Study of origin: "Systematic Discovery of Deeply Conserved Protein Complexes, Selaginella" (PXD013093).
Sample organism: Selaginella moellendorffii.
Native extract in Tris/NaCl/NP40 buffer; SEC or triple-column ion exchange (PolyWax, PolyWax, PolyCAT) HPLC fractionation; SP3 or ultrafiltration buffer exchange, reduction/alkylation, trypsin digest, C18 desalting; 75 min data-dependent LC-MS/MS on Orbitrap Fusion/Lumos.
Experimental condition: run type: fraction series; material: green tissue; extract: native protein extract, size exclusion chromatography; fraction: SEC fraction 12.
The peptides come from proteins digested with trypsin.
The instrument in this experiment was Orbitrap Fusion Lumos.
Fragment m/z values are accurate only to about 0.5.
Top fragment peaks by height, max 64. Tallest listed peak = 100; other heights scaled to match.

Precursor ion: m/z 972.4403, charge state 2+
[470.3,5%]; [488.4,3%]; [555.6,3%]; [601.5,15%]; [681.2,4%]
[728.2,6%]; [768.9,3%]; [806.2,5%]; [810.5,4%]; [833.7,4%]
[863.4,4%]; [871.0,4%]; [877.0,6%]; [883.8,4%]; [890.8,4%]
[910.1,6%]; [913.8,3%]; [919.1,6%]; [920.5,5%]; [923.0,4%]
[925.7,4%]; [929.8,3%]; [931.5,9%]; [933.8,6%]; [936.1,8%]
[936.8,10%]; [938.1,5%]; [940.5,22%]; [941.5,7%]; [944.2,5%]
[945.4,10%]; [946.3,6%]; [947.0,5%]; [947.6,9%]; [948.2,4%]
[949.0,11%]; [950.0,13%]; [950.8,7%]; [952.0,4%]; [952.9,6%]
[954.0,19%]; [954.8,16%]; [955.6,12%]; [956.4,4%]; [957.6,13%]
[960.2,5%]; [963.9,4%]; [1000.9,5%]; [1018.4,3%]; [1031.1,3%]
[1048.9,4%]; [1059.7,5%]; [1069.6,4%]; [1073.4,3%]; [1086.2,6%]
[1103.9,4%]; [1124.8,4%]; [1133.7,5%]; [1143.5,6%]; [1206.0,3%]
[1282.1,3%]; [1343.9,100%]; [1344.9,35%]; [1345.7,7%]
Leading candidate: EDQDIPIEEEDANAVEK [90%]
Molecular formula: C80H126N20O36
Theoretical neutral mass: 1942.8644 Da
Mass error: +0.9 ppm
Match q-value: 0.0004
Fragment matches:
y10	1133.7
y12	1343.9
b4	488.4
b5	601.5
b8	940.5
b9	1069.6
b4-H2O	470.3
b8 M+1	941.5
y12 M+1	1344.9